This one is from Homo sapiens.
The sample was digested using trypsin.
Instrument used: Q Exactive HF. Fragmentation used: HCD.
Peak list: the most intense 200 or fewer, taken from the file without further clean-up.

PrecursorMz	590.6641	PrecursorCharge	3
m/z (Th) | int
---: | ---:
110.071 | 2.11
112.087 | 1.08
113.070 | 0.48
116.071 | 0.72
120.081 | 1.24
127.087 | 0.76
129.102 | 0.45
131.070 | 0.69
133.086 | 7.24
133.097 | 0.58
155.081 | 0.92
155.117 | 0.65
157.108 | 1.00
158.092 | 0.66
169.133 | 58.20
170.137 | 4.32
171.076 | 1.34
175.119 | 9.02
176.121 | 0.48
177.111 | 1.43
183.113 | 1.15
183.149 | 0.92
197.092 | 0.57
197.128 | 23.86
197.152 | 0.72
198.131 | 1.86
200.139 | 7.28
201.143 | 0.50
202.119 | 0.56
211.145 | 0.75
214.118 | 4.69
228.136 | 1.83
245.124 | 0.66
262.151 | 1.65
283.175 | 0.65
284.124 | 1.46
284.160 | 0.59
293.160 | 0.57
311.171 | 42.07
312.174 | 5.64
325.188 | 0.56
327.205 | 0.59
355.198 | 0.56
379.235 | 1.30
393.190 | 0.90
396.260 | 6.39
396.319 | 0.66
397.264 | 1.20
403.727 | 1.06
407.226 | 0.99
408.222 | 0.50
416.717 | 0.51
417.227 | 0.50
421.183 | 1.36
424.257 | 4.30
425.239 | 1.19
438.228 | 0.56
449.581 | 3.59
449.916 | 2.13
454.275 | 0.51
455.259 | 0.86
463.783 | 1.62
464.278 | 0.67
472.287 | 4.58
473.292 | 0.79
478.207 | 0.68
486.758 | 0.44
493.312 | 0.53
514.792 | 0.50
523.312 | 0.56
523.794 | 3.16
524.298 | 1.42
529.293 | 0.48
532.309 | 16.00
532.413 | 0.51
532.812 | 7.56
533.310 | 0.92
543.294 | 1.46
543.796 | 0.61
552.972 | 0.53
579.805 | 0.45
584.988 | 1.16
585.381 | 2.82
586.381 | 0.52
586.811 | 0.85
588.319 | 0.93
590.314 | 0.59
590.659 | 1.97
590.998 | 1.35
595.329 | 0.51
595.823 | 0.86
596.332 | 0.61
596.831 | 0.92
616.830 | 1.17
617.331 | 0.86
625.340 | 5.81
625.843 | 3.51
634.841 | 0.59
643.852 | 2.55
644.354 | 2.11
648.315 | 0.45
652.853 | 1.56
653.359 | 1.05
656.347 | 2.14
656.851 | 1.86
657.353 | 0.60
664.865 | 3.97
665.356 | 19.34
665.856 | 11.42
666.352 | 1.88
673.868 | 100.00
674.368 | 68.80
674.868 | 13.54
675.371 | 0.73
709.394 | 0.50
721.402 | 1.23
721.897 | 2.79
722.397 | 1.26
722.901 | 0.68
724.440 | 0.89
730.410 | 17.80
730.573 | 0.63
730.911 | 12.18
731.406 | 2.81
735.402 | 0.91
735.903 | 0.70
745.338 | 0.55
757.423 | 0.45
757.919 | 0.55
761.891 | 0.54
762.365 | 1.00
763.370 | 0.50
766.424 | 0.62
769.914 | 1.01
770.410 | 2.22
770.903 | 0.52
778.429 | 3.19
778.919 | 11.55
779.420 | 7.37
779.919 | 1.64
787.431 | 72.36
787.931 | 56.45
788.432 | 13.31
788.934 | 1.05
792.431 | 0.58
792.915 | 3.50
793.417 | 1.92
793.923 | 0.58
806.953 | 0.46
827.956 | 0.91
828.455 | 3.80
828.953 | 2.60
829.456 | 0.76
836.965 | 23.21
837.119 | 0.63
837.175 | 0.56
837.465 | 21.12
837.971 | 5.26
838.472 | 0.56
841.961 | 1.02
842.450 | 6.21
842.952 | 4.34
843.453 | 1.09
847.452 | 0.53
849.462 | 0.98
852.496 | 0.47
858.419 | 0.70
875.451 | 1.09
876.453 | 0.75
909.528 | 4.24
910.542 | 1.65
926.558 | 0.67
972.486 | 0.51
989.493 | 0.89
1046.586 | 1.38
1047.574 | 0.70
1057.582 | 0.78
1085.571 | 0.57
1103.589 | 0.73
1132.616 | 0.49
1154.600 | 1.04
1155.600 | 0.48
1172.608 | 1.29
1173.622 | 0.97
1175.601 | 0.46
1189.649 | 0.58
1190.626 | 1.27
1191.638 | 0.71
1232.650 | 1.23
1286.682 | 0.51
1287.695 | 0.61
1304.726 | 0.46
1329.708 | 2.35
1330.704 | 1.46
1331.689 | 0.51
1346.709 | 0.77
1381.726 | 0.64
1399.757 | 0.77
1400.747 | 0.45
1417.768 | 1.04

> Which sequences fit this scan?
1. PVNLPGEHGQRLPISR	secure, 99%

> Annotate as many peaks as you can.
y1: 175.119
y2: 262.151
y4: 472.287
y8: 926.558
y8 2+: 463.783
y9 2+: 532.309
y10 2+: 596.831
y11 2+: 625.340
y12 2+: 673.868
y13 2+: 730.410
y14 2+: 787.431
y15 2+: 836.965
b2: 197.128
b3: 311.171
b4: 424.257
y1-H2O: 157.108
y1-NH3: 158.092
y2-NH3: 245.124
y4-H2O: 454.275
y4-NH3: 455.259
y4-NH3 2+: 228.136
y6-NH3: 724.440
y7-NH3: 852.496
y8-NH3: 909.528
y9-NH3: 1046.586
y9-NH3 2+: 523.794
y10-NH3 2+: 588.319
y11-NH3: 1232.650
y11-NH3 2+: 616.830
y12-NH3: 1329.708
y12-H2O 2+: 664.865
y12-NH3 2+: 665.356
y13-H2O 2+: 721.402
y13-NH3 2+: 721.897
y14-H2O 2+: 778.429
y14-NH3 2+: 778.919
y15-H2O 2+: 827.956
y15-NH3 2+: 828.455
b3-H2O: 293.160
b4-NH3: 407.226
a2: 169.133
a3: 283.175
a4: 396.260
prec-NH3 3+: 584.988
prec 3+: 590.659
int(PG-CO): 127.087
int(PG): 155.081
int(LP-CO): 183.149
int(LP): 211.145
int(VN): 214.118
int(PGE): 284.124
int(NLP): 325.188
int(VNL): 327.205
int(PGEH): 421.183
int(PGEHG): 478.207
immonium H: 110.071
immonium R-NH3: 112.087
a2 isotope: 170.137
y1 isotope: 176.121
b2 isotope: 198.131
b3 isotope: 312.174
a4 isotope: 397.264
y4 isotope: 473.292
y9-NH3 2+ isotope: 524.298
y9 2+ isotope: 532.812
y9 2+ 2nd isotope: 533.310
prec 3+ isotope: 590.998
y11-NH3 2+ isotope: 617.331
y11 2+ isotope: 625.843
y12-NH3 2+ isotope: 665.856
y12-NH3 2+ 2nd isotope: 666.352
y12 2+ isotope: 674.368
y12 2+ 2nd isotope: 674.868
y12 2+ 3rd isotope: 675.371
y13-NH3 2+ isotope: 722.397
y13-NH3 2+ 2nd isotope: 722.901
y13 2+ isotope: 730.911
y14-NH3 2+ isotope: 779.420
y14-NH3 2+ 2nd isotope: 779.919
y14 2+ isotope: 787.931
y14 2+ 2nd isotope: 788.432
y14 2+ 3rd isotope: 788.934
y15-NH3 2+ isotope: 828.953
y15-NH3 2+ 2nd isotope: 829.456
y15 2+ isotope: 837.465
y15 2+ 2nd isotope: 837.971
y15 2+ 3rd isotope: 838.472
y12-NH3 isotope: 1330.704

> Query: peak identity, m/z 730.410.
The peak at m/z 730.410 comes from y13 2+, that is, the last 13 residues (LPGEHGQRLPISR), charge 2+.

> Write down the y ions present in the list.
y1, y2, y4, y8, y9, y10, y11, y12, y13, y14 and y15.